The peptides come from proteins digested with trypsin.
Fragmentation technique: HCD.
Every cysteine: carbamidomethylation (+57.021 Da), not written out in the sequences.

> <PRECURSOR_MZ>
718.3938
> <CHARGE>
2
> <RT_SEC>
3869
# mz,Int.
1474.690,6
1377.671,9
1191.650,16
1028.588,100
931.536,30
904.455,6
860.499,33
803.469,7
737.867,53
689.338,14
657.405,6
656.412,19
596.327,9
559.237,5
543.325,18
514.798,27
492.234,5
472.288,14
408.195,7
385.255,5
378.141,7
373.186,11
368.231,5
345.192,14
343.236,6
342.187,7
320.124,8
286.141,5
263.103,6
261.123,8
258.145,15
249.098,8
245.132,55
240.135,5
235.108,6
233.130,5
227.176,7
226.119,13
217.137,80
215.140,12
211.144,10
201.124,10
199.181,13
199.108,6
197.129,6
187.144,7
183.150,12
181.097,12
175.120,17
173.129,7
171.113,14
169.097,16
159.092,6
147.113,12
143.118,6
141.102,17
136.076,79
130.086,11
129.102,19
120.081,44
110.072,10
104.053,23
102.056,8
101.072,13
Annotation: y(1) +R = 175.120 | y(3) +PI = 385.255 | y(4) +S = 472.288 | y(5) +A = 543.325 | y(6) +L = 656.412 | y(8) +GF = 860.499 | y(9) +A = 931.536 | y(10) +P = 1028.588 | y(10) 2+ = 514.798 | y(11) +Y = 1191.650 | y(11) 2+ = 596.327 | b(2) +ML = 245.132 | b(3) +Y = 408.195 | y(3)-NH3 = 368.231 | a(2) = 217.137 | internal-PA-CO = 141.102 | internal-PA = 169.097 | internal-PI-CO = 183.150 | internal-PI = 211.144 | internal-PAG = 226.119 | internal-YP-CO = 233.130 | internal-YP = 261.123 | internal-PAGF = 373.186 | M immonium = 104.053 | F immonium = 120.081 | Y immonium = 136.076
Top candidate: MLYPAGFLASPIR, 99%
Error: +2.6 ppm; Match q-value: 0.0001; Order taken from the database: M1-L2, G6-F7, P11-I12